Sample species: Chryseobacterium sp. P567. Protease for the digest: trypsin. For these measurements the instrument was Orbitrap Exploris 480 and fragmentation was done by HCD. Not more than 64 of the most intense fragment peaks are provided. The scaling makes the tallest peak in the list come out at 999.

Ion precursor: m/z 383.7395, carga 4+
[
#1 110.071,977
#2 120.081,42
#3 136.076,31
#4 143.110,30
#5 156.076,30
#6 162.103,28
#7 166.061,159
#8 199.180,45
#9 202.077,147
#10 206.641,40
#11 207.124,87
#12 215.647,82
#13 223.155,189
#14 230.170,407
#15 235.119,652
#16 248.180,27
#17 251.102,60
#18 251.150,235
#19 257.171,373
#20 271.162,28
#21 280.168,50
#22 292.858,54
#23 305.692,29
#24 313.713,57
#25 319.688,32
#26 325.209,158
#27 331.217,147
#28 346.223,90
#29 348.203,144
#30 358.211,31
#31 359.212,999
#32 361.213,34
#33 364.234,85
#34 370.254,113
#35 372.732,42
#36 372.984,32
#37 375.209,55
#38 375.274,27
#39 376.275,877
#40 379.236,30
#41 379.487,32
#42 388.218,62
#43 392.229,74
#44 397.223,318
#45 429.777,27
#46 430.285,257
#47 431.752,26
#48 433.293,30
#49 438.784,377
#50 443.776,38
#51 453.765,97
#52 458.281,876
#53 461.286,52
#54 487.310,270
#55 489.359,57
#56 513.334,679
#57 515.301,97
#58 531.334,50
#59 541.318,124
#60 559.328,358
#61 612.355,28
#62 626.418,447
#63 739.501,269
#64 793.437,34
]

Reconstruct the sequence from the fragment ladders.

The precursor, m/z 383.7395 with charge state 4+, has neutral mass 1530.929 Da.

We read the y series from the C-terminus, starting from water plus a proton (19.018):
y1 376.275: +357.257 = K(+229.16)
y2 513.334: +137.059 = H
y3 626.418: +113.084 = L/I
y4 739.501: +113.083 = L/I
What is left from the last y ion to MH+: 792.44 = a gap that this step does not resolve

From a start of one proton (1.007), the b ions read from the N-terminal end:
b1 359.212: +358.205 = E with the terminal +229.16
b2 458.281: +99.069 = V
b3 559.328: +101.047 = T
b5 793.437: +234.109 = possibly A + Y, or F + S, or H + P

Combined: (tmt)-EVT[gap 234.109]LLHK(tmt). These steps give only the mass of each gap. L is written for L/I.

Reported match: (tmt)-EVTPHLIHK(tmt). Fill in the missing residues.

PH weighs 234.112, for the gap of 234.109.
Calculated mass 1530.929 Da; observed 1530.929 Da.

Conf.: 99%
Fragment matches: y1 +K(tmt) (376.28), y2 +H (513.33), y2++ (257.17), y3 +I (626.42), y3++ (313.71), y4 +L (739.50), y4++ (370.25), y5++ +H (438.78), y5+++ (292.86), y6++ +P (487.31), y6+++ (325.21), b1 +(tmt)-E (359.21), b2 +V (458.28), b3 +T (559.33), b5 +PH (793.44), b5++ (397.22), b6++ +L (453.77), b3-H2O (541.32), b5-H2O++ (388.22), a1 (331.22), a2 (430.29), a3 (531.33), precursor-H2O++++ (379.24), precursor-NH3++++ (379.49), int PH-CO (207.12), int HL-CO (223.16), int PH (235.12), int HL (251.15), int PHL (348.20), int HLI (364.23), int PHLI (461.29), imm H (110.07), intact tag (230.17)